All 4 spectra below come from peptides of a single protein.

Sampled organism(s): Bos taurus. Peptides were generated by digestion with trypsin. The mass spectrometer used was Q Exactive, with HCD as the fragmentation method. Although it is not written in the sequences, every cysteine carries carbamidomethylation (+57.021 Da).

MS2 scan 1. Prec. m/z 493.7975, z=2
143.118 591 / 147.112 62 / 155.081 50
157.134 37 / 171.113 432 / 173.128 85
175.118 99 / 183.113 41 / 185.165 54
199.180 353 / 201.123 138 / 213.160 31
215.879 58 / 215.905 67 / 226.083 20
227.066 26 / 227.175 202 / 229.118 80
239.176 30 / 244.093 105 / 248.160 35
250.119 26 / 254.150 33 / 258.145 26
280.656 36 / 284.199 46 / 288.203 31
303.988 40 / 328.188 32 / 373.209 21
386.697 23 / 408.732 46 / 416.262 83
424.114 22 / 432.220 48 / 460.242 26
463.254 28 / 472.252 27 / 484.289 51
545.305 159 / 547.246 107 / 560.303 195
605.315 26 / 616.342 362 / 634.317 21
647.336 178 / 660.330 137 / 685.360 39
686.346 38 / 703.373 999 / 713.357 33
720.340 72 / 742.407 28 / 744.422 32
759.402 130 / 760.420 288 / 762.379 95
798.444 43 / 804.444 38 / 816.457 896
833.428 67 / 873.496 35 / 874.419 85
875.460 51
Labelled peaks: 147.112 -> y1, 199.180 -> a2, 227.175 -> b2, 248.160 -> y2, 280.656 -> y5 2+, 463.254 -> y4, 560.303 -> y5, 647.336 -> y6, 742.407 -> y7-H2O, 760.420 -> y7, 873.496 -> y8
Top hit: LLLSPSQTK [near certain]

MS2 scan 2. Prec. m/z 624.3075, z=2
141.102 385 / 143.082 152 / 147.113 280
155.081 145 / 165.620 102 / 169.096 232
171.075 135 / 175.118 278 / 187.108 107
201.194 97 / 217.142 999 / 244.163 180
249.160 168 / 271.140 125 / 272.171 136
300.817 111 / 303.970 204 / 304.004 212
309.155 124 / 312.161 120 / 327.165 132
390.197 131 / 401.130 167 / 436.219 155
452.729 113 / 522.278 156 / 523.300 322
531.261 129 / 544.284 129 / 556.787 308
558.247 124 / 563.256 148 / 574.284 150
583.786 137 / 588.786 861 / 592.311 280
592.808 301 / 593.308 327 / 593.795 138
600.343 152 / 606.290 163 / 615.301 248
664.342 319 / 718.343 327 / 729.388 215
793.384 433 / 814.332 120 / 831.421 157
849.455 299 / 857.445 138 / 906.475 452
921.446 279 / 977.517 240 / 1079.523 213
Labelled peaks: 141.102 -> a2, 169.096 -> b2, 175.118 -> y1, 309.155 -> b4-H2O, 327.165 -> b4, 531.261 -> y10-H2O 2+, 556.787 -> y11-CH4SO 2+, 588.786 -> y11 2+, 593.308 -> y5, 600.343 -> y6-CH4SO, 615.301 -> prec-H2O 2+, 664.342 -> y6, 729.388 -> y7-CH4SO, 793.384 -> y7, 857.445 -> y8-CH4SO, 921.446 -> y8, 1079.523 -> y10
Top hit: APGTQEAATM[Oxidation]VR [near certain]

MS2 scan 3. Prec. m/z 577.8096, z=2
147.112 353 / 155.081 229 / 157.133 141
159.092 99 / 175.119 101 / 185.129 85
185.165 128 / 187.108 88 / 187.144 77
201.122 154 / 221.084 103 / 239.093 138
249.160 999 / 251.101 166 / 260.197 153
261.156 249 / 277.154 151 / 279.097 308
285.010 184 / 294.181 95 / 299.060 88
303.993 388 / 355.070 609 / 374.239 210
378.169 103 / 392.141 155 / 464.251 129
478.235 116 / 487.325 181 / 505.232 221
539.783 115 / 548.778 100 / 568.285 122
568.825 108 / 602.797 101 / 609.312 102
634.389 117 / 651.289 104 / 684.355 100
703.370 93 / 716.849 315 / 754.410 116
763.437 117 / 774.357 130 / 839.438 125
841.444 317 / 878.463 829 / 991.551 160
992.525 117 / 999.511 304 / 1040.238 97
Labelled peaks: 147.112 -> y1, 249.160 -> a2, 261.156 -> y2, 277.154 -> b2, 374.239 -> y3, 487.325 -> y4, 505.232 -> internal LDEF, 634.389 -> y5, 763.437 -> y6, 878.463 -> y7, 991.551 -> y8
Top hit: YLDEFLLNK [near certain]

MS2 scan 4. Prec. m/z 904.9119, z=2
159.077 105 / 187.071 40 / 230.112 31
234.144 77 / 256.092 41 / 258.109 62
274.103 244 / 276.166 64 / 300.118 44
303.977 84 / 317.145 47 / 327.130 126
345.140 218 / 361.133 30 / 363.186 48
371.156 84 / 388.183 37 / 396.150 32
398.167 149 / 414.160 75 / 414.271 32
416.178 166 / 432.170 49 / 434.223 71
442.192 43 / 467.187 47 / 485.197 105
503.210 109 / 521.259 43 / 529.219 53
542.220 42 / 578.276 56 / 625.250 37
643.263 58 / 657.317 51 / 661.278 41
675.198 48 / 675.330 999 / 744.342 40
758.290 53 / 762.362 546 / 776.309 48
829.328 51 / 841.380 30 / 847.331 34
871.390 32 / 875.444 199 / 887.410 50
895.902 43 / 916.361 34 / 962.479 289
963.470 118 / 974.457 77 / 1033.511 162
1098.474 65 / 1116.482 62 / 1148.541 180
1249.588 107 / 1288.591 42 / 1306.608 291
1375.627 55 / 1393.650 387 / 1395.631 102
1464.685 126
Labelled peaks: 159.077 -> b2, 187.071 -> internal AD, 230.112 -> internal AAS, 234.144 -> y2, 256.092 -> b3-H2O, 258.109 -> internal ADA, 274.103 -> b3, 317.145 -> a4, 327.130 -> b4-H2O, 345.140 -> b4, 361.133 -> internal SGTD, 363.186 -> y3, 388.183 -> a5, 398.167 -> b5-H2O, 416.178 -> b5, 434.223 -> y4, 442.192 -> internal PGSAE, 485.197 -> b6-H2O, 503.210 -> b6, 521.259 -> y5, 542.220 -> b7-H2O, 578.276 -> y6, 643.263 -> b8-H2O, 657.317 -> y7-H2O, 661.278 -> b8, 675.330 -> y7, 744.342 -> y8-H2O, 758.290 -> b9-H2O, 762.362 -> y8, 776.309 -> b9, 829.328 -> b10-H2O, 847.331 -> b10, 875.444 -> y9, 895.902 -> prec-H2O 2+, 916.361 -> b11-H2O, 962.479 -> y10, 1033.511 -> y11, 1116.482 -> b13-H2O, 1148.541 -> y12, 1249.588 -> y13, 1306.608 -> y14, 1375.627 -> y15-H2O, 1393.650 -> y15, 1464.685 -> y16
Top hit: SADAASGTDASLSPGSAESK [near certain]

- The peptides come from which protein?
  Myosin IXB (MYO9B, E1BNV7).